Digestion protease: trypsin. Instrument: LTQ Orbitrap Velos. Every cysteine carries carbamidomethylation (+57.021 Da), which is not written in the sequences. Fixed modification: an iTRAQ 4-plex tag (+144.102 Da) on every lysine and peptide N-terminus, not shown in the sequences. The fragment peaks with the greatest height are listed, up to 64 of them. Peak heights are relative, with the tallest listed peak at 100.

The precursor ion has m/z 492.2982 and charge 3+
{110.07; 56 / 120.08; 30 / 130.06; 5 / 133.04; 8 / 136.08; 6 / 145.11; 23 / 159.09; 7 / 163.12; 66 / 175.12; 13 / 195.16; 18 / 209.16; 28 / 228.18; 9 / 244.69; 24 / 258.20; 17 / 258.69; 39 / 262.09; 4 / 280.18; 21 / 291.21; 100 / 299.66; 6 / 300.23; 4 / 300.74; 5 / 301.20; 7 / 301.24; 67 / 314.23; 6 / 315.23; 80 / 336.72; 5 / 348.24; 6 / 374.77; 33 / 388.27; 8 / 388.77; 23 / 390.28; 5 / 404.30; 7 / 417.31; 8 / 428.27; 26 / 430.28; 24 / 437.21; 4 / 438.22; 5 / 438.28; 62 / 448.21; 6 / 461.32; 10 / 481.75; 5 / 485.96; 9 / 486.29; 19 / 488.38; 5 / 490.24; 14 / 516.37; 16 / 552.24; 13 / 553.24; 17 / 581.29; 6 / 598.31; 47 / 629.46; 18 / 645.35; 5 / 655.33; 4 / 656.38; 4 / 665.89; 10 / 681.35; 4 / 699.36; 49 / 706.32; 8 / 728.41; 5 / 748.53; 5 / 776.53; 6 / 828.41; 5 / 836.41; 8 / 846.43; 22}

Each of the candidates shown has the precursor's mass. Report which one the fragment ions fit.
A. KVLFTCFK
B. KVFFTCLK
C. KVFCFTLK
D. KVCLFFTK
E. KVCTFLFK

The answer is A.

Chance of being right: 99%
Annotation: 291.21 is y1 | 315.23 is b3^2 | 438.28 is y2 | 699.36 is y4 | 598.31 is y3 | 258.69 is b2^2 | 120.08 is imm(F) | 209.16 is b1^2 | 430.28 is b5-H2O^2 | 388.77 is b4^2 | 145.11 is whole tag | 846.43 is y5 | 486.29 is precursor-H2O^3 | 629.46 is b3 | 516.37 is b2 | 133.04 is imm(C(cam)) | 417.31 is b1 | 299.66 is y3^2 | 581.29 is y3-NH3 | 776.53 is b4 | 488.38 is a2 | 748.53 is a4 | 828.41 is y5-H2O | 681.35 is y4-H2O | 262.09 is int(TC)